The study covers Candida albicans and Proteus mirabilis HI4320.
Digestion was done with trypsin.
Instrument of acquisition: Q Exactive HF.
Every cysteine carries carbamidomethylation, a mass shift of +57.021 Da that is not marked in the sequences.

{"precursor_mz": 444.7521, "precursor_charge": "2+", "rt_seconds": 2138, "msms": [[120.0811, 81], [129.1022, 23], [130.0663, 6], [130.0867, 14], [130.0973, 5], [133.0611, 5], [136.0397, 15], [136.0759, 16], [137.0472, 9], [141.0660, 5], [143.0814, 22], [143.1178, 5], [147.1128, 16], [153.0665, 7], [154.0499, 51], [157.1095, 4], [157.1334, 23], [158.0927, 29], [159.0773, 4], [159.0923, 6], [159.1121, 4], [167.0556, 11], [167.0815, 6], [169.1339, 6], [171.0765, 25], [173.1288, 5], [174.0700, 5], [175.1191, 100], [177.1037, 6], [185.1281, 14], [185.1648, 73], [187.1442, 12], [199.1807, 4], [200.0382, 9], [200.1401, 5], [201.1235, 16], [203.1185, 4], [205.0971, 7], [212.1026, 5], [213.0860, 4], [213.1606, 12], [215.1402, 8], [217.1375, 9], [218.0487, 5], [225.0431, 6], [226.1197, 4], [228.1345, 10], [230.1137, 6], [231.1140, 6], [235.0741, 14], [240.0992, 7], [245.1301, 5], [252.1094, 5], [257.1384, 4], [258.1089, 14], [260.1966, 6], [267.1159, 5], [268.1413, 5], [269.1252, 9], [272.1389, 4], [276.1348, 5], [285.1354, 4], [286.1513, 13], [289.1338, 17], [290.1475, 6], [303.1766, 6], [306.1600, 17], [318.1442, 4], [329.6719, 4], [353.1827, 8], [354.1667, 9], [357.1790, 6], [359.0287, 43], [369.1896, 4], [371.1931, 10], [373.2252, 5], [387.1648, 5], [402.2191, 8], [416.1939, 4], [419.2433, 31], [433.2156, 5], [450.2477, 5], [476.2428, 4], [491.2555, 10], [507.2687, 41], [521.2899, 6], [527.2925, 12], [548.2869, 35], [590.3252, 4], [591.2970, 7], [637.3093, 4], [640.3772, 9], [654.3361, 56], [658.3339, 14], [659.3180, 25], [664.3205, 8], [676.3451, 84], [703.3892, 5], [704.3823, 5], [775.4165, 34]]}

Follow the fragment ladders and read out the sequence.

The precursor has m/z 444.7521 and charge 2+, which gives a neutral mass of 887.490 Da.

y ions in order from the C-terminus, measured from water plus a proton (19.018):
y1 175.1191: +156.1013 = R
y2 306.1600: +131.0409 = M
y3 419.2433: +113.0833 = L/I
y4 548.2869: +129.0436 = E
y5 676.3451: +128.0582 = Q
y6 775.4165: +99.0714 = V
Interval from the last y ion to the full peptide (MH+): 113.08 = L/I

The peptide in the match is IVQELMR, at 887.490 Da by calculation. Note that the steps do not separate L from I.

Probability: 99%
Ions assigned:
y1+ 175.1191
y2+ 306.1600
y3+ 419.2433
y4+ 548.2869
y5+ 676.3451
y6+ 775.4165
b2+ 213.1606
y1-H2O+ 157.1095
y1-NH3+ 158.0927
y2-NH3+ 289.1338
y3-NH3+ 402.2191
y5-H2O+ 658.3339
y5-NH3+ 659.3180
y5-H2O++ 329.6719
a2+ 185.1648
internal QEL-H2O 353.1827
internal VQE 357.1790
internal QEL 371.1931